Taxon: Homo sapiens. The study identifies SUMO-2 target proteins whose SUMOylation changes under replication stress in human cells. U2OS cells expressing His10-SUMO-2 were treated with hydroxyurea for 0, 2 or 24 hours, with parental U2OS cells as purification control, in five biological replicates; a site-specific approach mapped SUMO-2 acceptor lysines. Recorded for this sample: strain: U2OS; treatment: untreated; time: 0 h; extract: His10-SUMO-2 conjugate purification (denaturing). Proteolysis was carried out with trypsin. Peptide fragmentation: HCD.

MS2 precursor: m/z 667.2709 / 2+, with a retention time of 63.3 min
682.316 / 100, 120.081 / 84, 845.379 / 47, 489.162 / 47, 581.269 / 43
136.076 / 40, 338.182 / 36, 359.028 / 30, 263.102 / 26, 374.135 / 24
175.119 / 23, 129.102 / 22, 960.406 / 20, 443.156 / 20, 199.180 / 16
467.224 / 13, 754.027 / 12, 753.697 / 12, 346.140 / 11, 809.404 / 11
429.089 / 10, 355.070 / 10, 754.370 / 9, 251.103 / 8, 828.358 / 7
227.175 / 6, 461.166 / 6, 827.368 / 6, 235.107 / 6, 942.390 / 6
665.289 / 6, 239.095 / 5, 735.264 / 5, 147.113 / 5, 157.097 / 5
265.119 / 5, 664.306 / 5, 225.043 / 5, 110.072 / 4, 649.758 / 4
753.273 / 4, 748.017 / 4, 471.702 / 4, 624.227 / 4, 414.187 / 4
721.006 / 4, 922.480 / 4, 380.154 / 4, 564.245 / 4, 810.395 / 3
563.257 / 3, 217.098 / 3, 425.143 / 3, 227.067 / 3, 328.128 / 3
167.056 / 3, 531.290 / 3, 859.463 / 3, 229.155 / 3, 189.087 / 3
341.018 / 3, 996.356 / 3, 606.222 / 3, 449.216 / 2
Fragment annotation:
175.119 y1 +R
338.182 y2 +Y
467.224 y3 +E
581.269 y4 +N
682.316 y5 +T
845.379 y6 +Y
960.406 y7 +D
227.067 b2 +(pyro)-QD
374.135 b3 +F
489.162 b4 +D
753.273 b6 +YT
996.356 b8 +NE
449.216 y3-H2O
563.257 y4-H2O
564.245 y4-NH3
664.306 y5-H2O
665.289 y5-NH3
827.368 y6-H2O
828.358 y6-NH3
414.187 y6-H2O^2
942.390 y7-H2O
471.702 y7-H2O^2
735.264 b6-H2O
346.140 a3
461.166 a4
235.107 int DF-CO
263.102 int DF
265.119 int YT
120.081 immonium F
136.076 immonium Y
Candidates, best first:
- (pyro)-QDFDYTNEYR [confident, 99%]
PTMs: cyclisation to pyroglutamate on the N-terminus
Monoisotopic mass: 1332.5259 Da
Precursor mass error: +1.0 ppm
Explained intensity: 70%